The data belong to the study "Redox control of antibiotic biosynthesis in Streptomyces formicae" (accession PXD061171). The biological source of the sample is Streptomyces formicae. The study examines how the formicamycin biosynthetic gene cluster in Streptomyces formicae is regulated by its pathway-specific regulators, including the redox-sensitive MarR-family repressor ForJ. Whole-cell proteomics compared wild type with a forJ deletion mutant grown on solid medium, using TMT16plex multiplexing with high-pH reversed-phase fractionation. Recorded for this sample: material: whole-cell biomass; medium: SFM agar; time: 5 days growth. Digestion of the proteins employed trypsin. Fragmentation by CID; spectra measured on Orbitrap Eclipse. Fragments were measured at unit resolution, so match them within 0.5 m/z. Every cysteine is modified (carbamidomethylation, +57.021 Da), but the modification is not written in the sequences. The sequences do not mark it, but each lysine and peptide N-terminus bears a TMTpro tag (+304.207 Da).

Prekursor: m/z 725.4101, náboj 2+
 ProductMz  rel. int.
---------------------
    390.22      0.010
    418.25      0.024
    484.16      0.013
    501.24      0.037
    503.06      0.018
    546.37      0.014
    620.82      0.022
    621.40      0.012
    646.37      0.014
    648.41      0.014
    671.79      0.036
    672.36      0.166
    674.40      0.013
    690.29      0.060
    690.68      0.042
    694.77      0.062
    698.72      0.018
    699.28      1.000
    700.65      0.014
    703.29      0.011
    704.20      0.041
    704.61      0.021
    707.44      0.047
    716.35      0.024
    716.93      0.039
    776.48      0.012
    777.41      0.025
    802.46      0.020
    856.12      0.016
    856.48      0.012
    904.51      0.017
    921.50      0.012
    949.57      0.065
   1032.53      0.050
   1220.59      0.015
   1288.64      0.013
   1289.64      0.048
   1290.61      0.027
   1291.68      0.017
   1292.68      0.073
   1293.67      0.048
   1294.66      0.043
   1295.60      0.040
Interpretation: LQQQFPQTR
Certainty: 90%
Mods: only the fixed ones | Formula: C58[13C]7H105N17[15N]2O18 | Intensity explained: 10%
Matched peaks: b1 (418.25), y4 (501.24), b2 (546.37), p-H2O++ (716.35), b4 (802.46), b5 (949.57), y8 (1032.53)